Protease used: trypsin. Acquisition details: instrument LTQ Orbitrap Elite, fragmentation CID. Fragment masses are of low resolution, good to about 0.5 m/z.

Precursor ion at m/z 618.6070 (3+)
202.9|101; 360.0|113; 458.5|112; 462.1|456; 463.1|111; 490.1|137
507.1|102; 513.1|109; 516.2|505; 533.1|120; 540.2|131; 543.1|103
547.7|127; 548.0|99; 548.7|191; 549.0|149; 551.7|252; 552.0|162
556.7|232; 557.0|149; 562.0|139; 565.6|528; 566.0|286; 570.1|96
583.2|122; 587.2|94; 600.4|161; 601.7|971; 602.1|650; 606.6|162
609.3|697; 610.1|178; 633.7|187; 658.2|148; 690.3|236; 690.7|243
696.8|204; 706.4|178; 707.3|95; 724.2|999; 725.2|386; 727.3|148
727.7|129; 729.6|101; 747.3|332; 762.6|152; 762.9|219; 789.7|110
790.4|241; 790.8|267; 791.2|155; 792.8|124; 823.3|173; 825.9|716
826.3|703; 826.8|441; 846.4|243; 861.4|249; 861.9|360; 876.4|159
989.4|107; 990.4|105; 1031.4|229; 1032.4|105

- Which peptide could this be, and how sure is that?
  FGDHISGDSDVDFWTR [0.99]

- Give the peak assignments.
  - 724.2: y5
- 609.3: y4
- 565.6: b11²⁺
- 516.2: b10²⁺
- 462.1: y3
- 725.2: y5 iso1
- 1031.4: b10
- 696.8: b13²⁺
- 610.1: y4 iso1
- 706.4: y5-H2O
- 823.3: y6
- 458.5: b9²⁺
- 463.1: y3 iso1
- 789.7: b14²⁺
- 513.1: y8²⁺
- 1032.4: b10 iso1
- 570.1: b5
- 707.3: y5-H2O iso1

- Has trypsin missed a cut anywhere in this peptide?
  Zero missed sites.

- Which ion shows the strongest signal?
  m/z 724.2 corresponds to y5, i.e. the last 5 residues (DFWTR), charge 1+.